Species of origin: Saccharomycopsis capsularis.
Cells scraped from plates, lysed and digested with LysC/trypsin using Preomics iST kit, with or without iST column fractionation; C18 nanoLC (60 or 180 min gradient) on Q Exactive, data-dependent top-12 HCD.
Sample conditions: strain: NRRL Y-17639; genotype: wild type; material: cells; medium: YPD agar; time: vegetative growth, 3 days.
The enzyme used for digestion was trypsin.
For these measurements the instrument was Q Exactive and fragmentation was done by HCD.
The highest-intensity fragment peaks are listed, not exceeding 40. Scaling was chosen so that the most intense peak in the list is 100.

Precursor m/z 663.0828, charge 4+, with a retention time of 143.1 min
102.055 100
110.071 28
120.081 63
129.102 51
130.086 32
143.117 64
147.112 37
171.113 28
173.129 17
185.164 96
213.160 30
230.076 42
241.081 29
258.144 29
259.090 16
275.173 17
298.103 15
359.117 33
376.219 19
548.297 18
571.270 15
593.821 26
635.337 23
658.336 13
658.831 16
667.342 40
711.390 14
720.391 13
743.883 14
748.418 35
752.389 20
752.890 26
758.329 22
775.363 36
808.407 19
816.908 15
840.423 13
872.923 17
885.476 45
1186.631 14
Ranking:
1) VINDEFGIEEGLM(ox)TTVHSITATQK (confidence 0.99)
Chemical formula: C114H185N29O41S
Precursor error: +0.7 ppm
Matched intensity: 95%
Cleavages seen: 13 of 23
Protein: Glyceraldehyde-3-phosphate dehydrogenase (DASC09_001690, A0AAV5QDP2)
Location: 160-183
Precursor neutral mass: 2648.302 Da
Order taken from the database: V1-I2, N3-E5, F6-G7, I8-E9, G11-L12, T14-V16, S18-I19, T20-A21
Ions assigned:
- 102.06: imm(E)
- 110.07: imm(H)
- 120.08: imm(F)
- 129.10: y1-H2O
- 130.09: y1-NH3
- 143.12: int. GI-CO
- 147.11: y1
- 171.11: int. GI
- 185.16: a2
- 213.16: b2
- 230.08: int. ND
- 241.08: int. EE-H2O
- 258.14: y2-NH3
- 259.09: int. EE
- 275.17: y2
- 359.12: int. NDE
- 376.22: y3
- 548.30: y5
- 571.27: b5
- 593.82: y11(2+)
- 635.34: y12-CH4SO(2+)
- 658.34: y12-H2O(2+)
- 658.83: p-NH3(4+)
- 667.34: y12(2+)
- 720.39: y14-CH4SO(2+)
- 743.88: y14-NH3(2+)
- 748.42: y7
- 752.39: y14(2+)
- 752.89: y14(2+) M+1
- 758.33: b7-NH3
- 775.36: b7
- 808.41: y15-NH3(2+)
- 816.91: y15(2+)
- 872.92: y16-NH3(2+)
- 885.48: y8
- 1186.63: y11